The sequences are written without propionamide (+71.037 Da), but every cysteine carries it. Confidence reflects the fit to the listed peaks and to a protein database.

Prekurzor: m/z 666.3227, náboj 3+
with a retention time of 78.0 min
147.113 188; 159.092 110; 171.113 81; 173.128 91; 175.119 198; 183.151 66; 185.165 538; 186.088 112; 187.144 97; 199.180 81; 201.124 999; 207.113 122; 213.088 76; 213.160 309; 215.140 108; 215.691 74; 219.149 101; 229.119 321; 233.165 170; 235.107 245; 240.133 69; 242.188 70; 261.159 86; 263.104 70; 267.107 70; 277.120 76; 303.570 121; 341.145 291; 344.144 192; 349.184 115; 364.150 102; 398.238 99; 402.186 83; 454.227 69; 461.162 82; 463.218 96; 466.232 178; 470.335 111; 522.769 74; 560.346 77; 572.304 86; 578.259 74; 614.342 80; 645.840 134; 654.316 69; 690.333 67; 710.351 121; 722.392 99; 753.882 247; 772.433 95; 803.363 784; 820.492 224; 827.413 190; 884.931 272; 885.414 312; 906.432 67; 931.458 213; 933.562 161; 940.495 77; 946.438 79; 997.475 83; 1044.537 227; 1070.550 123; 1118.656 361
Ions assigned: y1 +R = 175.119, y3 +SS = 349.184, y5 +ND = 578.259, y7 +PQ = 803.363, y7 2+ = 402.186, y8 +K = 931.458, y8 2+ = 466.232, y9 +I = 1044.537, y9 2+ = 522.769, y10 2+ +V = 572.304, y11 2+ +F = 645.840, y13 2+ +SE = 753.882, y14 2+ +F = 827.413, y15 2+ +D = 884.931, b2 +DL = 229.119, b3 +D = 344.144, b12 2+ = 710.351, a2 = 201.124, int(VI-CO) = 185.165, int(FS-CO) = 207.113, int(VI) = 213.160, int(FS) = 235.107, int(IK) = 242.188, int(DF) = 263.104, int(EF) = 277.120, int(FSE) = 364.150, int(LDFS) = 463.218
Candidates, best first: {"DLDFSEFVIKPQNDSSR": "confident, 99%"}
Mass error: -3.8 ppm; Matched intensity: 59%; Bond coverage: 11 of 16; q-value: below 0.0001; From protein: Ubiquitin carboxyl-terminal hydrolase (USP11, F6RW79); Residues: 845-861; Order not shown by the fragments: D1-L2, S5-E6, P11-Q12, N13-D14

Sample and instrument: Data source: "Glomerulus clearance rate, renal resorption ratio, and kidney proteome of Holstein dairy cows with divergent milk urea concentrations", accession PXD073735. The sample comes from Bos taurus. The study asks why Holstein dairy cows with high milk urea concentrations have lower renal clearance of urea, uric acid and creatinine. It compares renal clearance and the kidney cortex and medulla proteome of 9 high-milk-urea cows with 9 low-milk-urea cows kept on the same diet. Kidney cortex and medulla powder was lysed, separated by SDS-PAGE, and each lane cut into 10 slices for in-gel trypsin digestion. Peptides were run on EASY-nLC 1200 C18 nanoLC with a Q Exactive HF Orbitrap; slice data merged per animal. Sample details: strain: German Holstein; material: kidney cortex and medulla; medium: total mixed ration, 15% crude protein. Peptides were generated by digestion with trypsin. Acquisition was done on Q Exactive HF.